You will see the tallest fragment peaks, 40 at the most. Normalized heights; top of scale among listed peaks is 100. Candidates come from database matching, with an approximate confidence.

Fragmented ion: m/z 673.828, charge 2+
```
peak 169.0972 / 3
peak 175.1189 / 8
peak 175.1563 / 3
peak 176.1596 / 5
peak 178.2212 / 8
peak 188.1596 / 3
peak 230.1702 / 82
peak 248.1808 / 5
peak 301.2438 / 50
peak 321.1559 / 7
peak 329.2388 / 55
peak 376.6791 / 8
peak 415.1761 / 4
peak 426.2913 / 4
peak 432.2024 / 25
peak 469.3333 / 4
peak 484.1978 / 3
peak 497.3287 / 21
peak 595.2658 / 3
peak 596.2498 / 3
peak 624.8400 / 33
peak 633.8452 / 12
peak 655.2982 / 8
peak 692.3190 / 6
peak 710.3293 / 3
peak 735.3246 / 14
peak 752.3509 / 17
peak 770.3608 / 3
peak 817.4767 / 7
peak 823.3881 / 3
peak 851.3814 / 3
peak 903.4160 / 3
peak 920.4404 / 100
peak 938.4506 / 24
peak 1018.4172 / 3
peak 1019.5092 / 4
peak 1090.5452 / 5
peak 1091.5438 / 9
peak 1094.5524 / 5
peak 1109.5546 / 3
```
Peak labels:
- PA internal, 169.0972
- y_1, 175.1189
- intact tag, 230.1702
- a_1, 301.2438
- b_1, 329.2388
- y_7-H3PO4^2, 376.6791
- y_3-NH3, 415.1761
- b_2, 426.2913
- y_3, 432.2024
- a_3, 469.3333
- b_3, 497.3287
- precursor-H3PO4^2, 624.8400
- y_6-H3PO4, 655.2982
- y_7-H3PO4, 752.3509
- b_7-H3PO4, 817.4767
- y_8-H3PO4, 823.3881
- y_9-H3PO4, 920.4404
- y_9, 1018.4172
Best match: (tmt)-VPAPPGS(ph)PC(cam)R
Match probability: 0.99
Mods: a TMT 6/10/11-plex tag on the N-terminus, phosphorylation on S7 and carbamidomethylation on C9 | Elemental formula: C52[13C]4H93N15[15N]O18PS | Theoretical neutral mass: 1345.6417 Da | Bonds covered: 5 of 9 | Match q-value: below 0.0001 | From protein: Protein PML (Pml, Q60953) | Residues: 11-20 | Residues the ladder does not order: P4-S7, P8-C9

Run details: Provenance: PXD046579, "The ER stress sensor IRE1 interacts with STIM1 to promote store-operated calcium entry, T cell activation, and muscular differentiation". The material is from Mus musculus. Phosphoproteomic comparison of IRE1 knockout mouse embryonic fibroblasts with knockout cells re-expressing HA-tagged IRE1, grown in 25 mM glucose medium. Biological replicates of both genotypes were TMT-labelled, pooled and analysed in a single multiplexed run after phosphopeptide enrichment. Protein digestion was performed with trypsin. The fragmentation method was HCD, and the measurements were made on Orbitrap Fusion Lumos.